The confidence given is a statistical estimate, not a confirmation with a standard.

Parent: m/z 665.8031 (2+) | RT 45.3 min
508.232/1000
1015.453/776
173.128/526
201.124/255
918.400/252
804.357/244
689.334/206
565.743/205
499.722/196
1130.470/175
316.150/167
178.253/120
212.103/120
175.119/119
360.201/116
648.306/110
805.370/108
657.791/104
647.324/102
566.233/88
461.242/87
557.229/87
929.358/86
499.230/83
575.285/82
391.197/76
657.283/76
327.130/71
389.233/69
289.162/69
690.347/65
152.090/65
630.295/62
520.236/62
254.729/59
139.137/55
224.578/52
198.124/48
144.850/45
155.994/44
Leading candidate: SLDPNDNNTANR
How sure: secure
Molecular formula: C51H83N19O23
Precursor mass error: +0.5 ppm
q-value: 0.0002
Observed mass: 1329.592 Da
Fragment matches: {"y9++": 508.232, "y9": 1015.453, "a2": 173.128, "b2": 201.124, "y8": 918.400, "y7": 804.357, "y6": 689.334, "y10++": 565.743, "y9-NH3++": 499.722, "y10": 1130.470, "b3": 316.150, "int(PN)": 212.103, "y1": 175.119, "y3": 360.201, "prec-NH3++ isotope": 657.791, "y4": 461.242, "y10-NH3++": 557.229, "y9-H2O++": 499.230, "y5": 575.285, "prec-NH3++": 657.283, "int(DPN)": 327.130, "y2": 289.162}

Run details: The sample was digested using trypsin. The technique used to fragment the peptides was HCD.